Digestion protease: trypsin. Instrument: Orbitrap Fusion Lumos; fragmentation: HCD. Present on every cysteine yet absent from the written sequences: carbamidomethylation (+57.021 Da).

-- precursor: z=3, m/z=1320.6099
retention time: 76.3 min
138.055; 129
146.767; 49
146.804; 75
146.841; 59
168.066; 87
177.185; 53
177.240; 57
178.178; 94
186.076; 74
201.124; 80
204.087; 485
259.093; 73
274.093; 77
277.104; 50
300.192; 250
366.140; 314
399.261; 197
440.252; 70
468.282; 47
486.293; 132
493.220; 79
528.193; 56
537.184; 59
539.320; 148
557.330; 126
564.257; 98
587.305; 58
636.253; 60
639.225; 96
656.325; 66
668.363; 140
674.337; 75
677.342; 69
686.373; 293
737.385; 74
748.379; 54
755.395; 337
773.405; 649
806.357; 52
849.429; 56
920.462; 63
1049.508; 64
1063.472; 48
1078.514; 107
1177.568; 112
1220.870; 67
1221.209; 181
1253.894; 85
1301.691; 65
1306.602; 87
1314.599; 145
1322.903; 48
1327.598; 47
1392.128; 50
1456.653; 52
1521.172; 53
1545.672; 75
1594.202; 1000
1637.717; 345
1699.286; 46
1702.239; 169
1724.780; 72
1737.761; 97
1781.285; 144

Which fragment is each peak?
493.220 is y4, 564.257 is y5 +A, 677.342 is y6 +L, 748.379 is y7 +A, 849.429 is y8 +T, 920.462 is y9 +A, 1049.508 is y10 +E, 1177.568 is y12 +GA, 1306.602 is y13 +E, 1078.514 is y20(2+), 1545.672 is y28(2+), 1594.202 is y29(2+) +P, 1637.717 is y30(2+) +S, 1702.239 is y31(2+) +E, 1737.761 is y32(2+) +A, 1781.285 is y33(2+) +S, 1220.870 is y34(3+) +V, 1253.894 is y35(3+) +V, 201.124 is b2 +TV, 300.192 is b3 +V, 399.261 is b4 +V, 486.293 is b5 +S, 557.330 is b6 +A, 686.373 is b7 +E, 773.405 is b8 +S, 1063.472 is b20(2+), 1327.598 is b24(2+), 1392.128 is b25(2+) +E, 468.282 is b5-18, 539.320 is b6-18, 668.363 is b7-18, 755.395 is b8-18, 1314.599 is prec-18(3+), 1221.209 is y34(3+) isotope

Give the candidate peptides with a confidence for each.
TVVVSAESPPQMDESSCPSHQTWLEGAEATALACSAR, probability 99%